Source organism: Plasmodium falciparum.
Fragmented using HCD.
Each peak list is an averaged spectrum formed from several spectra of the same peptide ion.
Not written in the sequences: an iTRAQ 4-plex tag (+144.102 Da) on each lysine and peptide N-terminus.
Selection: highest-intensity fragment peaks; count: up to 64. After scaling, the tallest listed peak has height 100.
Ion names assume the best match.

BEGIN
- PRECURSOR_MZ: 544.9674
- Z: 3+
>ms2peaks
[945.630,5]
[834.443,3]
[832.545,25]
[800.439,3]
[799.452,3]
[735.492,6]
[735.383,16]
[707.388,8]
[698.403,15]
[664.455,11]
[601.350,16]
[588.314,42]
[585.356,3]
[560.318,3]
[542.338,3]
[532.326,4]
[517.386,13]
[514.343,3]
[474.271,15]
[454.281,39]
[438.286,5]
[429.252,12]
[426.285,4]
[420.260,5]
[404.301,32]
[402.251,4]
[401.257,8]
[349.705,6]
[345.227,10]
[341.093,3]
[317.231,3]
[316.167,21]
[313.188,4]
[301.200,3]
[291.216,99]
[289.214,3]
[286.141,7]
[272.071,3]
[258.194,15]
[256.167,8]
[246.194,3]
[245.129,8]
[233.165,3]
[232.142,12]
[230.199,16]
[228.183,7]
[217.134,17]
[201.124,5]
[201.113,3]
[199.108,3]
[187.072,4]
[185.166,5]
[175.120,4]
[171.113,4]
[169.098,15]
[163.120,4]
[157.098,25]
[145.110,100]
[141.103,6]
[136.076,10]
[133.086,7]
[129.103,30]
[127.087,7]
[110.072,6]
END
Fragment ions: 136.08 is imm(Y) | 145.11 is intact tag | 232.14 is b1 | 291.22 is y1 | 317.23 is a2 | 345.23 is b2 | 349.71 is y4²⁺ | 454.28 is y2 | 474.27 is b3 | 560.32 is a4 | 588.31 is b4 | 601.35 is y3 | 698.40 is y4 | 707.39 is a5 | 735.38 is b5 | 799.45 is y5
Shortlist:
1. SIENFVTPFYK [0.99]
Modified residues: only the fixed ones